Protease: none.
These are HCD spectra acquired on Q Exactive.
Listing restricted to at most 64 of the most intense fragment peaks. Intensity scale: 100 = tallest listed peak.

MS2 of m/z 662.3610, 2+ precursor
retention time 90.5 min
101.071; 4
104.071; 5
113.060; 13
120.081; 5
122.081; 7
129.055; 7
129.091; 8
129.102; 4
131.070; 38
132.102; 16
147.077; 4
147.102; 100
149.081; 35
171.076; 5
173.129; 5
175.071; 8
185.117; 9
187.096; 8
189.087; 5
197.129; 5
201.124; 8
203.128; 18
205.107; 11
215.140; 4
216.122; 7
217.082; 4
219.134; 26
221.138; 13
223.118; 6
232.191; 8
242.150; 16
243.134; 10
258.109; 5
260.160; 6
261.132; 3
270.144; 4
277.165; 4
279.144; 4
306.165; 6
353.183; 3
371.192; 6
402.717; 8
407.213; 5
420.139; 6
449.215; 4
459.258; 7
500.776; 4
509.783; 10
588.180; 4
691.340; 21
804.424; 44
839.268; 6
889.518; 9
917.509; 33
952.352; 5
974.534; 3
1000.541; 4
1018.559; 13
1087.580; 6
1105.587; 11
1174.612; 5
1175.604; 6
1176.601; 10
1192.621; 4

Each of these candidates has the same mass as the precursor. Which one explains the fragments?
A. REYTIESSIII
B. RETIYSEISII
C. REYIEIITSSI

C, REYIEIITSSI. How many b and y ions does each candidate match? 3 for A, 2 for B and 14 for C.

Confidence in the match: 0.99
Peak identities: 132.10 is y1; 201.12 is y2-18; 219.13 is y2; 306.17 is y3; 402.72 is b6^2; 407.21 is y4; 449.22 is b3; 459.26 is b7^2; 500.78 is b8-18^2; 509.78 is b8^2; 691.34 is b5; 804.42 is b6; 889.52 is a7; 917.51 is b7; 1000.54 is b8-18; 1018.56 is b8; 1087.58 is b9-18; 1105.59 is b9; 1174.61 is b10-18; 1175.60 is b10-17; 1192.62 is b10